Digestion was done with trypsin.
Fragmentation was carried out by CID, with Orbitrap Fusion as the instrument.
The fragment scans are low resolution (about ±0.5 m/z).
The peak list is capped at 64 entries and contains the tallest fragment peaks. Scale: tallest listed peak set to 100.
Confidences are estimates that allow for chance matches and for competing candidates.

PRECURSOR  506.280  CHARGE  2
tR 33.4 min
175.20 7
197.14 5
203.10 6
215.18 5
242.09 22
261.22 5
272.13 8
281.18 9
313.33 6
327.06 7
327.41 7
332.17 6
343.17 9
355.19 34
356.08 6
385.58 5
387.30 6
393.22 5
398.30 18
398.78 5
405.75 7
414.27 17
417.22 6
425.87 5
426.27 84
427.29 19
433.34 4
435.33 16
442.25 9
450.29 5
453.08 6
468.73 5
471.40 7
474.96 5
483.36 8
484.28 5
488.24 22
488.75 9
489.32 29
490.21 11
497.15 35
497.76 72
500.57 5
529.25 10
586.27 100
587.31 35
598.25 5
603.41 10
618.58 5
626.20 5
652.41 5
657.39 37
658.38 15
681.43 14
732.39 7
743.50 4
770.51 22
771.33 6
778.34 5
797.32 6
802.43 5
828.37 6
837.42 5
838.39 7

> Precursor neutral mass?
1010.545 Da, i.e. (m/z − 1.00728) × 2.

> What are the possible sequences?
AAVIAGDPAAR
How sure: high

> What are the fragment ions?
175.20 [y1]; 242.09 [b3]; 355.19 [b4]; 356.08 [b4 iso1]; 398.30 [a5]; 414.27 [y4]; 426.27 [b5]; 427.29 [b5 iso1]; 435.33 [y9++]; 483.36 [b6]; 497.76 [precursor-H2O++]; 529.25 [y5]; 586.27 [y6]; 587.31 [y6 iso1]; 598.25 [b7]; 657.39 [y7]; 658.38 [y7 iso1]; 770.51 [y8]; 771.33 [y8 iso1]; 837.42 [b10]

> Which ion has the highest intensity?
m/z 586.27 represents y6, namely the last 6 residues (GDPAAR), charge 1+.